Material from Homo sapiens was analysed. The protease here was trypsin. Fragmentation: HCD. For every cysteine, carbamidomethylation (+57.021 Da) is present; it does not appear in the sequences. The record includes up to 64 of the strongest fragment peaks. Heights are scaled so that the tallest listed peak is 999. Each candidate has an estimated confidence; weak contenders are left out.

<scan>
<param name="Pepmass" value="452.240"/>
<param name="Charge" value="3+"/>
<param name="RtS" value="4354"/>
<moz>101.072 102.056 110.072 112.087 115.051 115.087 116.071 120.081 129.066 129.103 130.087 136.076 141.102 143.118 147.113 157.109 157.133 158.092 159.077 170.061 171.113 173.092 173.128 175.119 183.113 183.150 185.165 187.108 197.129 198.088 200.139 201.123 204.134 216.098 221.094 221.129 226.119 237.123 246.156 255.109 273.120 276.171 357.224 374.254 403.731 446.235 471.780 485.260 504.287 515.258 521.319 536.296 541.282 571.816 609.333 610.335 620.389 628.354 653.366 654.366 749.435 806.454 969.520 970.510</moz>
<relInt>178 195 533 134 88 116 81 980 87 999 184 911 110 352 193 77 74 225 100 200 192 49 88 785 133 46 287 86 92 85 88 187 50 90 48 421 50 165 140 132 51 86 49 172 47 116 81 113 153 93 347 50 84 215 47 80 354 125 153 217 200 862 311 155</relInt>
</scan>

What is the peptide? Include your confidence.
LGGGTYGEVFKAR - confident, 99%

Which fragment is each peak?
ion	m/z
Imm-E	102.056
Imm-R-NH3	112.087
int(GG)	115.051
Imm-F	120.081
Imm-Y	136.076
a2	143.118
y1-H2O	157.109
y1-NH3	158.092
int(GT)	159.077
b2	171.113
y1	175.119
int(GGT-H2O)	198.088
a3	200.139
int(GGT)	216.098
int(YG)	221.094
y2	246.156
int(GGGT)	273.120
int(FK)	276.171
y3-NH3	357.224
y3	374.254
y7^2+	403.731
precursor-H2O^3+	446.235
y8^2+	485.260
y4-NH3	504.287
y4	521.319
y5	620.389
y6	749.435
y7	806.454
y8	969.520

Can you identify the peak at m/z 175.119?
That's y1 at m/z 175.119, in other words the last residue (R), charge 1+.

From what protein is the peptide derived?
Mitogen-activated protein kinase kinase kinase kinase 1 (MAP4K1, Q92918), residues 23 to 35.